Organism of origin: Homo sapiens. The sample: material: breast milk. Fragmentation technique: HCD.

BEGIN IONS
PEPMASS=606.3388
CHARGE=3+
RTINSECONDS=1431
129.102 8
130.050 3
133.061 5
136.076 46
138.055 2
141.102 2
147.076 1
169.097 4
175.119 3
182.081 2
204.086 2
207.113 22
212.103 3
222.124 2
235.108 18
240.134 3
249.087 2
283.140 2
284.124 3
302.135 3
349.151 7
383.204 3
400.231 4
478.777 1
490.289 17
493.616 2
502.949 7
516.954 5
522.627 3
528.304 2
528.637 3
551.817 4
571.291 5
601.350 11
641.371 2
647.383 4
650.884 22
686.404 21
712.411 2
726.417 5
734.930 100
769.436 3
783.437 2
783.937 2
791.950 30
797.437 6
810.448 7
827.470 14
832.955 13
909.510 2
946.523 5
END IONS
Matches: {"YANPAVVRPHAQIPQR": 0.99}
Modified residues: none | Mass error: +4.9 ppm | Intensity explained: 79% | Bond coverage: 12 of 15 | Protein: Kappa-casein (CSN3, P07498) | Protein positions: 81-96 | Taxon: Homo sapiens | Precursor neutral mass: 1815.995 Da | Residues the ladder does not order: P9-H10, Q12-I13, P14-Q15
Explained peaks:
* 136.076 = imm Y
* 141.102 = internal PA-CO
* 169.097 = internal PA
* 175.119 = y1
* 207.113 = a2
* 212.103 = internal NP
* 235.108 = b2
* 283.140 = internal ANP
* 349.151 = b3
* 383.204 = y3-NH3
* 400.231 = y3
* 490.289 = y13+++
* 528.304 = y14+++
* 528.637 = y14+++ isotope
* 551.817 = y9++
* 601.350 = y10++
* 641.371 = y5
* 650.884 = y11++
* 686.404 = y12++
* 712.411 = y6
* 726.417 = y13-NH3++
* 734.930 = y13++
* 783.437 = y14-NH3++
* 783.937 = y14-NH3++ isotope
* 791.950 = y14++
* 827.470 = y15++
* 946.523 = y8